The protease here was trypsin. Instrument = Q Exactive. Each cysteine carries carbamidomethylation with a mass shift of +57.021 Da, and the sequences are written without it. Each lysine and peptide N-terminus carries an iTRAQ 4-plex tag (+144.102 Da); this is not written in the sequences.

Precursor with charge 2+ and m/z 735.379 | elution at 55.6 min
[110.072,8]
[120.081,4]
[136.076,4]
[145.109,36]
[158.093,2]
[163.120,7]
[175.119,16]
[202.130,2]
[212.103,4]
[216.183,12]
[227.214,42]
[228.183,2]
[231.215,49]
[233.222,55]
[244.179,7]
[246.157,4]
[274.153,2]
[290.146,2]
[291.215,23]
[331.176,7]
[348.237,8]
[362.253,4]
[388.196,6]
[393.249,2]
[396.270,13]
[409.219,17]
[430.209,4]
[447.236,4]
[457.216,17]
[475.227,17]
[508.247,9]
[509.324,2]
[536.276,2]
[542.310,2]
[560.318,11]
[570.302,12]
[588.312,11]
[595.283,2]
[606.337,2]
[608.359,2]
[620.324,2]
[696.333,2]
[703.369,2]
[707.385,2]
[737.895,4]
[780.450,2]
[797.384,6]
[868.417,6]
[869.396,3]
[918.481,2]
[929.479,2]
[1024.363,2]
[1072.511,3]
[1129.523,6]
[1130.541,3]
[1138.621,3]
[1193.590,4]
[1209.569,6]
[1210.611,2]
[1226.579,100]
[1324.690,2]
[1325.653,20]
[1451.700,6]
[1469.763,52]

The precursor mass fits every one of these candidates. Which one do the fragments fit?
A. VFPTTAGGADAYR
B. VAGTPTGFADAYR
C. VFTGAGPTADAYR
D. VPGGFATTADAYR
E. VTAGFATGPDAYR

The answer is D. Totals of matched b and y ions: 5 for A, 5 for B, 6 for C, 11 for D and 4 for E.

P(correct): 0.99
Peak identities:
1226.58 y12
145.11 intact tag
409.22 y3
175.12 y1
216.18 a1
508.25 y9^2
244.18 b1
868.42 y8
1209.57 y12-NH3
1129.52 y11
797.38 y7
212.10 PGG internal
430.21 PGGFA internal
136.08 Y immonium
120.08 F immonium
1072.51 y10
696.33 y6
595.28 y5
158.09 y1-NH3